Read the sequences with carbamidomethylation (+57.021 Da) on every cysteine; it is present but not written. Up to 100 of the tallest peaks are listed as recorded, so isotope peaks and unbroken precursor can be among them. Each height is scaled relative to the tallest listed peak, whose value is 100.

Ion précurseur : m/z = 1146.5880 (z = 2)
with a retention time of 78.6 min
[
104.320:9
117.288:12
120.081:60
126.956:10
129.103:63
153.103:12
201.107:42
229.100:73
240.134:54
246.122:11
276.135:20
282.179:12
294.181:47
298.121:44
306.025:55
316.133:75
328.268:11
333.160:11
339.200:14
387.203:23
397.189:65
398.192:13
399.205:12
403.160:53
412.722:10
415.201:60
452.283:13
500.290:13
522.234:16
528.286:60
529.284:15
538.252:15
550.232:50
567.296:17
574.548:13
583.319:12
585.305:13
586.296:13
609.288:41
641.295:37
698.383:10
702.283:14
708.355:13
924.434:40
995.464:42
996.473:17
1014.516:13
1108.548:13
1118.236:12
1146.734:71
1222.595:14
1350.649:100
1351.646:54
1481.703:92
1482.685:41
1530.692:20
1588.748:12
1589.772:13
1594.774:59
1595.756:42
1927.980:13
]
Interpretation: LGIPMSVLMGANIASEVADEKF (confident)
Modifications: none; Calculated mass: 2291.1541 Da; Intensity explained: 46%; Cleavages seen: 11 of 21; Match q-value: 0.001; Organism: Homo sapiens; Peptide ends: one end was not made by the enzyme
Assignments: 120.081 [imm(F)], 153.103 [b2-H2O], 294.181 [y2], 298.121 [int(PMS-H2O)], 316.133 [int(PMS)], 399.205 [int(GIPM)], 415.201 [int(PMSV)], 528.286 [int(PMSVL)], 538.252 [y4], 609.288 [y5], 698.383 [b7], 708.355 [y6], 924.434 [y8], 995.464 [y9], 996.473 [y9 13C], 1108.548 [y10], 1222.595 [y11], 1350.649 [y13], 1351.646 [y13 13C], 1481.703 [y14], 1594.774 [y15]

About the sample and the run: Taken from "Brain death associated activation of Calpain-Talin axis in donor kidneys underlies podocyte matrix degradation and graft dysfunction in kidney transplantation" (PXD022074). The origin of the sample is Homo sapiens. Experimental condition: run type: fraction series; material: kidney cortex biopsy, pooled; fraction: gel slice 22. The peptides result from digestion with trypsin. Instrument: Q Exactive HF.